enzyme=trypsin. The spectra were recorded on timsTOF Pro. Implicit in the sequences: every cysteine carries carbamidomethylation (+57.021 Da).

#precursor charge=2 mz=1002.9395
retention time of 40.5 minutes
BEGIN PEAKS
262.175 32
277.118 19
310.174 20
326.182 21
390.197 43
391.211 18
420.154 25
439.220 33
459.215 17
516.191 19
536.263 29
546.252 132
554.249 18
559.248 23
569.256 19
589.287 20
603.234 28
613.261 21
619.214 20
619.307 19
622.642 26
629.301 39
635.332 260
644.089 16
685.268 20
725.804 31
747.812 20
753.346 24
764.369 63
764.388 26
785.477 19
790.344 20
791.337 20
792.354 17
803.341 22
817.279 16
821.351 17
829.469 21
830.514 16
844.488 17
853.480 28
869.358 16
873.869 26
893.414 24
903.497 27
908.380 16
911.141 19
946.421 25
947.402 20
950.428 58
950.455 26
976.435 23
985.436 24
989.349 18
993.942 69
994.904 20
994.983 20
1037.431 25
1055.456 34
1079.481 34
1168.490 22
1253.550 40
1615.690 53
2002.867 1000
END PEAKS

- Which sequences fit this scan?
  1. IFESSTSSSEGEEPVEYK, 0.99

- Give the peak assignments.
  310.174 y2; 390.197 b3; 439.220 y3; 459.215 b4-H2O; 546.252 b5-H2O; 635.332 y5; 764.388 y6; 893.414 y7; 946.421 y17²⁺; 950.455 y8; 993.942 p-H2O²⁺; 1037.431 b10-H2O; 1055.456 b10; 1079.481 y9; 1253.550 y11; 1615.690 y15

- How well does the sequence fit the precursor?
  The calculated m/z equals 1002.9497; accordingly, the error equals -10.1 ppm.

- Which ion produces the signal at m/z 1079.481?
  Ion: y9. m/z: 1079.481. Corresponds to the last 9 residues (EGEEPVEYK), charge 1+.